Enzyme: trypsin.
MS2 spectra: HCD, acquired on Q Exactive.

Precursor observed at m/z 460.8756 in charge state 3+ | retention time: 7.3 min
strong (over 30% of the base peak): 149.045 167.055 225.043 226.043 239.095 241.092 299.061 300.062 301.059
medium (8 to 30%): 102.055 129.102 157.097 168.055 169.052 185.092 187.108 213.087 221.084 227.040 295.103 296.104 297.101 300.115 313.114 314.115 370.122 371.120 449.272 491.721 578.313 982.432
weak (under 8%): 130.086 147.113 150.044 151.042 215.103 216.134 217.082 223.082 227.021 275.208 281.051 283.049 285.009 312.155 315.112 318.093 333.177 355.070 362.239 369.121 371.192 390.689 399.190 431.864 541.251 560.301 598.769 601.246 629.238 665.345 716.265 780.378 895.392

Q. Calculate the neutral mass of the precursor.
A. 1379.605 Da, found by subtracting 1.00728 from the m/z and multiplying the difference by 3.

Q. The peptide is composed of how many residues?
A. The peptide is 13 residues long.

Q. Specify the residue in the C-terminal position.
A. K (lysine).

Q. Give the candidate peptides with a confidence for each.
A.
- SPDVSDDSESSKK (0.99)

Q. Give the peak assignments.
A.
imm E: 102.06
y1-H2O: 129.10
y1-NH3: 130.09
y1: 147.11
a2: 157.10
b2: 185.09
y4-H2O++: 216.13
y2: 275.21
b3: 300.12
y6++: 333.18
y3: 362.24
a4: 371.19
y7++: 390.69
b4: 399.19
y12+++: 431.86
y4: 449.27
y9++: 491.72
y10++: 541.25
y5-H2O: 560.30
y5: 578.31
y11++: 598.77
b6: 601.25
y6: 665.35
b7: 716.27
y7: 780.38
y8: 895.39
y9: 982.43